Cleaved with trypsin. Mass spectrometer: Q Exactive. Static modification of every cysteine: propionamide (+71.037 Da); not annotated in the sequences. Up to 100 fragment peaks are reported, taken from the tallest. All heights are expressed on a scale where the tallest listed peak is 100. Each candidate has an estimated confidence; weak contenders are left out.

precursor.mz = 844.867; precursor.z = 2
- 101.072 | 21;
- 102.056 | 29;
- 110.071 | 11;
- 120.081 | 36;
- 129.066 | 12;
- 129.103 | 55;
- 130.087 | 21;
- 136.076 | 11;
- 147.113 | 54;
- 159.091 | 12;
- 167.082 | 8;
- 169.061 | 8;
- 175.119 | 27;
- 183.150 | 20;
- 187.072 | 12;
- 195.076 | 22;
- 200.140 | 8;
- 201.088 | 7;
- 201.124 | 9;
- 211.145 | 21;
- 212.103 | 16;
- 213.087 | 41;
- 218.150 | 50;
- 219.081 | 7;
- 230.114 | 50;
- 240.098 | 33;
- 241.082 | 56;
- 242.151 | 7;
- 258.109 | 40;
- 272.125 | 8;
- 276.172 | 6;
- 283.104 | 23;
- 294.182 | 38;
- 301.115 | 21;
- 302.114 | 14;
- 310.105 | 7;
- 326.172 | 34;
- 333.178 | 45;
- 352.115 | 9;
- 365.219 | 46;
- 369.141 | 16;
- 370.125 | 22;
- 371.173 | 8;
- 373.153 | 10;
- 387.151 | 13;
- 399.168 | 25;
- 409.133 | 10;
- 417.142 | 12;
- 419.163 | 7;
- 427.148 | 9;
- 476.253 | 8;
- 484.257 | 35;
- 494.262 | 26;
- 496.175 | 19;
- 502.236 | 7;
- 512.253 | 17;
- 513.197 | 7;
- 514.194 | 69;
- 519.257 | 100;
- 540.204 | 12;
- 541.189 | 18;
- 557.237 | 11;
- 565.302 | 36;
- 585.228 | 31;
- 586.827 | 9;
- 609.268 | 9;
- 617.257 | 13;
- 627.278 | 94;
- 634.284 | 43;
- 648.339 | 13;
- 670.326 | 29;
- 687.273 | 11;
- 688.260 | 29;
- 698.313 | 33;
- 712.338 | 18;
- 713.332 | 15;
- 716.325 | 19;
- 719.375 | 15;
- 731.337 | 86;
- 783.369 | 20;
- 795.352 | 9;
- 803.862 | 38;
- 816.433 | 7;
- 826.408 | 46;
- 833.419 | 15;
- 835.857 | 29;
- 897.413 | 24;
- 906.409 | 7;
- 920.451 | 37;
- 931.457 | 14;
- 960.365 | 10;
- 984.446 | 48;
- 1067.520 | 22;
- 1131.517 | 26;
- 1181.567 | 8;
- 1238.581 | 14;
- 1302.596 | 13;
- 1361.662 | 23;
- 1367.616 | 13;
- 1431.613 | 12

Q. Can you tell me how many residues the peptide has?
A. The peptide has 15 residues.

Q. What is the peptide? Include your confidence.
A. QEEGNFSNAM[+15.9949]AEAFK (0.99)

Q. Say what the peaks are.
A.
| m/z | ion |
|---|---|
| 241.08 | b2-NH3 |
| 129.10 | y1-H2O |
| 147.11 | y1 |
| 230.11 | a2 |
| 984.45 | y9 |
| 365.22 | y3 |
| 258.11 | b2 |
| 294.18 | y2 |
| 920.45 | y9-CH4SO |
| 120.08 | imm(F) |
| 565.30 | y5 |
| 240.10 | b2-H2O |
| 102.06 | imm(E) |
| 688.26 | b6-NH3 |
| 835.86 | p-H2O++ |
| 1131.52 | y10 |
| 494.26 | y4 |
| 897.41 | y8 |
| 283.10 | internal-EGN-H2O |
| 1067.52 | y10-CH4SO |
| 370.13 | b3-NH3 |
| 130.09 | y1-NH3 |
| 301.12 | internal-EGN |
| 101.07 | a1 |
| 783.37 | y7 |
| 716.33 | y13++ |
| 541.19 | b5-NH3 |
| 712.34 | y6 |
| 369.14 | b3-H2O |
| 833.42 | y8-CH4SO |
| 719.38 | y7-CH4SO |
| 1238.58 | y12-CH4SO |
| 1367.62 | y13-CH4SO |
| 387.15 | b3 |
| 1302.60 | y12 |
| 648.34 | y6-CH4SO |
| 540.20 | b5-H2O |
| 1431.61 | y13 |
| 687.27 | b6-H2O |
| 960.37 | b9-NH3 |
| 427.15 | b4-NH3 |
| 272.13 | internal-AEA |
| 476.25 | y4-H2O |
| 1181.57 | y11-CH4SO |
| 419.16 | internal-AM[+15.9949]AE |
| 276.17 | y2-H2O |

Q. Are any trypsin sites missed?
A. No.

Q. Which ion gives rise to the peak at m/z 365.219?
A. Ion y3 is the peak at m/z 365.219: the last 3 residues (AFK), charge 1+.

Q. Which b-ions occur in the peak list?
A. b2 and b3.